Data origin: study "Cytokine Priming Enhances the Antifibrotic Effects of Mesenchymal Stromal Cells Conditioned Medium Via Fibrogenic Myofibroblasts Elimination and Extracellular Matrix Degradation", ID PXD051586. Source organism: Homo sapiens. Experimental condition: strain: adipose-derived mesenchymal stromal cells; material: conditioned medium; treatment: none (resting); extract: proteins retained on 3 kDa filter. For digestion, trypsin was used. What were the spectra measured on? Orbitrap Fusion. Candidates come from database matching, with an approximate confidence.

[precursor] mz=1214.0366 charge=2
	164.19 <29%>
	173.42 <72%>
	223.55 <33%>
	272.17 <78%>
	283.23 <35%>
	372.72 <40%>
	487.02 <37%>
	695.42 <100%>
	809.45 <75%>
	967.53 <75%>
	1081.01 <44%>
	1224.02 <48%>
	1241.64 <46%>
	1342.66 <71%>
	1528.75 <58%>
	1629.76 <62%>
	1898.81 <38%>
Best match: VFC(cm)NM(ox)ETGETC(cm)ISANPLNVPR - very likely, 90%
Elemental formula: C100H159N27O37S3 | Matched intensity: 60% | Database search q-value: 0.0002 | Protein's organism: Homo sapiens | Measured neutral mass: 2426.059 Da | Order taken from the database: V1-E6, G8-E9, C11-I12, S13-A14, P16-V19, P20-R21
Fragment ions: y2 272.17, y6 695.42, y7 809.45, y9 967.53, y11 1241.64, y12 1342.66, y14 1528.75, y15 1629.76